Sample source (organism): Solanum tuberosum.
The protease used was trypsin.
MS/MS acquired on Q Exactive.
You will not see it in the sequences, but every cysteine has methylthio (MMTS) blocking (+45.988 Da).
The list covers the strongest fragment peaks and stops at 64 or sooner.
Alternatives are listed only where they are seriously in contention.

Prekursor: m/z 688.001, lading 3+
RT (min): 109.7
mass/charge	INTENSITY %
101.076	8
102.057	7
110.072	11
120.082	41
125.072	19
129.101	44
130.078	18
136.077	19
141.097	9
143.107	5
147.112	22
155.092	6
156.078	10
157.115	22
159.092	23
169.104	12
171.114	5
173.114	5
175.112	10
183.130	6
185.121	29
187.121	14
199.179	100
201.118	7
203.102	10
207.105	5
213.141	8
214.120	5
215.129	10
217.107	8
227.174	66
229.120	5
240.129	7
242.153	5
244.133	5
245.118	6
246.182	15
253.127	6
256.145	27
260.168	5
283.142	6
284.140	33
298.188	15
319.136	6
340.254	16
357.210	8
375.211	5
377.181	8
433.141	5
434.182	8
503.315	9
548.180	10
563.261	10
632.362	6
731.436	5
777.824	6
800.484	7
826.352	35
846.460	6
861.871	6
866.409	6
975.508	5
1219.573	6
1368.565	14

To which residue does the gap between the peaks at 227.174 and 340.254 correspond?
Observed difference: 113.080. Matching residue: leucine or isoleucine (L/I). Residue mass: 113.084.

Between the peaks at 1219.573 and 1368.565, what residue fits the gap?
Spacing 148.992 -> cysteine (C) with methylthio (MMTS) blocking, residue mass 148.997.

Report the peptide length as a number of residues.
Residue count: 17.

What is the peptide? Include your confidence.
LILAPWCDEEDVEKEVK - secure, 99%

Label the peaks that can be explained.
| m/z | ion |
|---|---|
| 102.057 | E immonium |
| 129.101 | y1-H2O |
| 147.112 | y1 |
| 159.092 | W immonium |
| 199.179 | a2 |
| 227.174 | b2 |
| 246.182 | y2 |
| 340.254 | b3 |
| 357.210 | y3-H2O |
| 503.315 | y4 |
| 632.362 | y5 |
| 731.436 | y6 |
| 777.824 | y12²⁺ |
| 826.352 | y13²⁺ |
| 846.460 | y7 |
| 861.871 | y14²⁺ |
| 975.508 | y8 |
| 1219.573 | y10 |
| 1368.565 | y11 |

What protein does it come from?
proline--tRNA ligase (KY290_028740, A0ABQ7UIS3), residues 454 to 470.

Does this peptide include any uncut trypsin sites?
Yes, 1: after K14.